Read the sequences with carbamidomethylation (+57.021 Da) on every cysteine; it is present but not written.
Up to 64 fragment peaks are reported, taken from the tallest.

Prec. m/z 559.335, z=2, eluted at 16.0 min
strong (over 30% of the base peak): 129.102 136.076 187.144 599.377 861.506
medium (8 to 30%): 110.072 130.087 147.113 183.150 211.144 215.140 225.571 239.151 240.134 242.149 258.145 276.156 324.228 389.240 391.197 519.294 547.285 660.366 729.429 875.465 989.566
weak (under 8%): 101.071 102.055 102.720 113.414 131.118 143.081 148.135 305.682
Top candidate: KQYVPIIEK
Confidence: 99%
Next best: none in contention
Modified residues: none | Chemical formula: C53H88N12O14 | Intensity explained: 72% | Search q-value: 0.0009 | Source protein: Lanosterol 14-alpha demethylase (Cyp51a1, Q8K0C4) | Location: 169-177 | Stretches of unproven order: Y3-V4, P5-I6
Labelled peaks: immonium Q (101.07); immonium E (102.06); y1-H2O (129.10); y1-NH3 (130.09); immonium Y (136.08); y1 (147.11); internal-PI-CO (183.15); internal-PI (211.14); b2-H2O (239.15); b2-NH3 (240.13); y2-H2O (258.15); y2 (276.16); internal-PII (324.23); y3 (389.24); internal-QYV (391.20); b4 (519.29); y5 (599.38); b6 (729.43); y7 (861.51); y8 (989.57)

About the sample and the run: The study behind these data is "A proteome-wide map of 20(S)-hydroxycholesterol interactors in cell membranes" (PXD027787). The sample derives from Mus musculus. Digest: trypsin. Fragmentation | HCD.